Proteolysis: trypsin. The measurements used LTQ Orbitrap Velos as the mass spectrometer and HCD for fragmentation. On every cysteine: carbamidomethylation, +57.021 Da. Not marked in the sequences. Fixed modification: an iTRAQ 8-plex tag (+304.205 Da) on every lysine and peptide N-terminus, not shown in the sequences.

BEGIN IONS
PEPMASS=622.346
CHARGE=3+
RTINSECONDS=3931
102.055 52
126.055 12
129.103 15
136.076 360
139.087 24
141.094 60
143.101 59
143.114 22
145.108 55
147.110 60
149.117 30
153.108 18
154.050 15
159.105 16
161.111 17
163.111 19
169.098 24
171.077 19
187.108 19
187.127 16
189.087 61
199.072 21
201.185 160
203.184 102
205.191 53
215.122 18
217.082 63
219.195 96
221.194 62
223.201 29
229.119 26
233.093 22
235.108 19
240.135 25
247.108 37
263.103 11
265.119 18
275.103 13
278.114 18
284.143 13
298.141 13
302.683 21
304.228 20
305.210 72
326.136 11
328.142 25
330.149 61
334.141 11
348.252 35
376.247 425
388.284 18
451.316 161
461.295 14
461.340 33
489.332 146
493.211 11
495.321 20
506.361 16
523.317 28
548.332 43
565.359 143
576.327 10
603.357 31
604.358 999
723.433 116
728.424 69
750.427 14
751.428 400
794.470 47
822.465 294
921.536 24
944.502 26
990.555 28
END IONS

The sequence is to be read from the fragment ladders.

The neutral mass of the precursor (m/z 622.346, 3+) is 1864.016 Da.

y ladder as read from the C-terminus, with water plus a proton (19.018) as the base:
y1 451.316: +432.298 = K(+304.21)
y2 565.359: +114.043 = N
y3 728.424: +163.065 = Y
y5 944.502: +216.078 = a gap that may be D + T, or E + S (this step gives no order)
Step from the last y ion to MH+: 920.52 = a gap that this step does not resolve

b-ion series, N-terminus onward, starting at 1.007 (a proton):
b1 376.247: +375.240 = A with the terminal +304.21
b2 489.332: +113.085 = L/I
b3 604.358: +115.026 = D
b4 751.428: +147.070 = F
b5 822.465: +71.037 = A
b6 921.536: +99.071 = V

From these steps alone: ALDFAV<gap 216.078>YNK. Any L could be I.

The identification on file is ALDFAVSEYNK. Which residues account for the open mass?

SE accounts for the 216.078 gap (calc. 216.075).
The peptide's calculated mass is 1864.019 Da.

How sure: 99%
Labelled peaks:
604.36,b3
376.25,b1
751.43,b4
136.08,imm Y
822.47,b5
451.32,y1
489.33,b2
565.36,y2
723.43,a4
305.21,intact tag
728.42,y3
217.08,SE internal
189.09,SE-CO internal
102.06,imm E
794.47,a5
548.33,y2-NH3
348.25,a1
461.34,a2
990.56,b7-H2O
944.50,y5
229.12,LD internal
921.54,b6
169.10,VS-H2O internal
199.07,SE-H2O internal
235.11,DF-CO internal
187.11,VS internal
278.11,YN internal
334.14,DFA internal
263.10,DF internal